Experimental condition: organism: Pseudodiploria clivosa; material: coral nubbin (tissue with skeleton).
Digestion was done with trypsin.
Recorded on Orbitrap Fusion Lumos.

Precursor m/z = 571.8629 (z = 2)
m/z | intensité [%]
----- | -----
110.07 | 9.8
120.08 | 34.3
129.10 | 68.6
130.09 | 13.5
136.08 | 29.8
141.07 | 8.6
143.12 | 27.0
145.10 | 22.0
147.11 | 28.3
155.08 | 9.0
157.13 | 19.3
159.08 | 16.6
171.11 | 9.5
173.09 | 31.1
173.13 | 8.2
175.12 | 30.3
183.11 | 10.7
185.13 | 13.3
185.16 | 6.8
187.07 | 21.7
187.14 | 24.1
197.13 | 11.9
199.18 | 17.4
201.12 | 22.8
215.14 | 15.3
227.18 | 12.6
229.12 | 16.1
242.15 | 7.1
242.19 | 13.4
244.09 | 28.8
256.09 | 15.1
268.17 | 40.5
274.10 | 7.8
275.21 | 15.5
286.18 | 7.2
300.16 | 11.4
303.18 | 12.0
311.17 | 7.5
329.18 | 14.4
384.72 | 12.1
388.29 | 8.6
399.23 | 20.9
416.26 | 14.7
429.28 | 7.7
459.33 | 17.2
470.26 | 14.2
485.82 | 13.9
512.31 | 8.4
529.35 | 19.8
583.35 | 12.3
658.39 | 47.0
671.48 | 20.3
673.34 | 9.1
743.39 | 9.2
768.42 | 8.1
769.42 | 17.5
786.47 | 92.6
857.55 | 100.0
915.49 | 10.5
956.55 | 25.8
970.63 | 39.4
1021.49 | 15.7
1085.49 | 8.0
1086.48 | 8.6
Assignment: ATLADVLALKK
How sure: firm, 99%
Elemental formula: C52H95N13O15 | Monoisotopic mass: 1141.7071 Da | Intensity explained: 37% | Measured neutral mass: 1141.711 Da | Order not shown by the fragments: A1-T2, A4-D5, V6-L7
Fragment matches:
y(1)-H2O	129.10
y(1)-NH3	130.09
a(2)	145.10
y(1)	147.11
b(2)-H2O	155.08
b(2)	173.09
b(3)-H2O	268.17
y(2)	275.21
b(3)	286.18
internal LAD	300.16
y(3)	388.29
internal LADV	399.23
y(8)++	429.28
y(4)	459.33
y(9)++	485.82
y(6)	671.48
y(8)	857.55
y(9)	970.63